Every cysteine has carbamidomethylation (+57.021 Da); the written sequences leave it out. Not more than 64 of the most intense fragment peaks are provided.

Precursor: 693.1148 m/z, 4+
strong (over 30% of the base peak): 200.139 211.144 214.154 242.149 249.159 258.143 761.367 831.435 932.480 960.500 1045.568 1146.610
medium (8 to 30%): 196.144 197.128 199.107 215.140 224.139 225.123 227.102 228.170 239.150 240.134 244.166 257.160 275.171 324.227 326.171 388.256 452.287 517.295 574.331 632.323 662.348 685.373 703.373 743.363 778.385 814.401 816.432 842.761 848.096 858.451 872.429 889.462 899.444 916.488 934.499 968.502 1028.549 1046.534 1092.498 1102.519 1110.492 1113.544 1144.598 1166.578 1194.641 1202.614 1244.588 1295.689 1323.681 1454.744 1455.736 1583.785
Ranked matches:
1. VKPLLQVTRQEEEMQAKEDELQK | 90%
Calculated monoisotopic mass: 2768.4378 Da
Precursor error: -2.8 ppm
Protein: Myosin-11 (MYH11, P35749)
Position in protein: 841-863
Organism: Homo sapiens
Neutral mass: 2768.430 Da
Residues the ladder does not order: V1-K2, P3-L4, L5-Q15, Q22-K23
Interpreted peaks:
211.144 → b2-NH3
228.170 → b2
257.160 → y2-H2O
258.143 → y2-NH3
275.171 → y2
324.227 → int PLL
388.256 → y3
452.287 → int PLLQ
517.295 → y4
632.323 → y5
743.363 → y6-H2O
761.367 → y6
848.096 → y21+++
872.429 → y7-NH3
889.462 → y7
932.480 → b16-NH3++
960.500 → y8
1166.578 → y19++

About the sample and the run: The sample was sourced from Homo sapiens. Sample conditions: material: colon mucosa biopsy; clinical group: rheumatoid arthritis, gastrointestinal healthy; method: label-free LC-MS/MS, Q Exactive Plus, positive DDA. Peptides were generated by digestion with trypsin. Fragmentation was done with HCD.